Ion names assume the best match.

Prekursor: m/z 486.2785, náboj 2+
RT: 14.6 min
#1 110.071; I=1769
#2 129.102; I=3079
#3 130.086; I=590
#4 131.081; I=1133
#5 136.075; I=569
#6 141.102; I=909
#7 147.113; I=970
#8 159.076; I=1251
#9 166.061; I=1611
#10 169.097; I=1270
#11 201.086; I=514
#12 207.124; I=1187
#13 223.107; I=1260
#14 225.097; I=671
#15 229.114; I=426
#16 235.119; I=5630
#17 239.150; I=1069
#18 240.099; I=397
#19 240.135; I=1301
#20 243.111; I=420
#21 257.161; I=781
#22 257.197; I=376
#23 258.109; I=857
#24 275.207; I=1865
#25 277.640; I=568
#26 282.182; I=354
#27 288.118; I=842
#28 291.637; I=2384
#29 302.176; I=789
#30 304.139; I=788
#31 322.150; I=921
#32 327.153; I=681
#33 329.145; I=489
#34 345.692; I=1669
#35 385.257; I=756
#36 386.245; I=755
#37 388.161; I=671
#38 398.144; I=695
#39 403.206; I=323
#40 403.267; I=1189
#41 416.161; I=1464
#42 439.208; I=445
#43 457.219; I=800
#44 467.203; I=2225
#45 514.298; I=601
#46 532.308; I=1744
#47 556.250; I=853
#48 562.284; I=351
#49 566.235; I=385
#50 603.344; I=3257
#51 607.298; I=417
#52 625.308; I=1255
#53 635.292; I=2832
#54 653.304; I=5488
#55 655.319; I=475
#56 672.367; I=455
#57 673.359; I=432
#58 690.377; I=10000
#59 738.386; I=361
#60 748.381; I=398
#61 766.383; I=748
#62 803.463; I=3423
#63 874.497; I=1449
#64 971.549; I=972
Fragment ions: 147.113 (y1 +K); 275.207 (y2 +K); 403.267 (y3 +Q); 532.308 (y4 +E); 603.344 (y5 +A); 302.176 (y5²⁺); 690.377 (y6 +S); 345.692 (y6²⁺); 803.463 (y7 +L); 874.497 (y8 +A); 169.097 (b2 +PA); 282.182 (b3 +L); 129.102 (y1-H2O); 130.086 (y1-NH3); 257.197 (y2-H2O); 385.257 (y3-H2O); 514.298 (y4-H2O); 672.367 (y6-H2O); 141.102 (a2); 971.549 (precursor); 288.118 (internal-SAE); 329.145 (internal-AEQ)
Peptide candidates: {"PALSAEQKK": 0.99}
Modifications: none
Chemical formula: C42H74N12O14
Theoretical neutral mass: 970.5447 Da
Precursor error: -2.4 ppm
Neutral mass: 970.542 Da
Order not fixed by the main ion series: none

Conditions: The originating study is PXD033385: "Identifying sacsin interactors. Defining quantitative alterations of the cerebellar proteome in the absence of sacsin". The study covers Homo sapiens and Mus musculus. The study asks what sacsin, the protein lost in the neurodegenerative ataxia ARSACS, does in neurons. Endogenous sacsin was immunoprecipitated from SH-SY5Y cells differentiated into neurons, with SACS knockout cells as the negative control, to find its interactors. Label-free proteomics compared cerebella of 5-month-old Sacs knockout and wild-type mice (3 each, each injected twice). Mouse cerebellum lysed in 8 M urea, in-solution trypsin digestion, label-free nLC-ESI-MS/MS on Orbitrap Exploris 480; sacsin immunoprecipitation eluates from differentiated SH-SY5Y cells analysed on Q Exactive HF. The sample: strain: C57BL/6; material: cerebellum; genotype: Sacs knockout; extract: whole tissue lysate (8 M urea); method: Orbitrap Exploris 480. The proteins underwent trypsin digestion. Fragmented by HCD.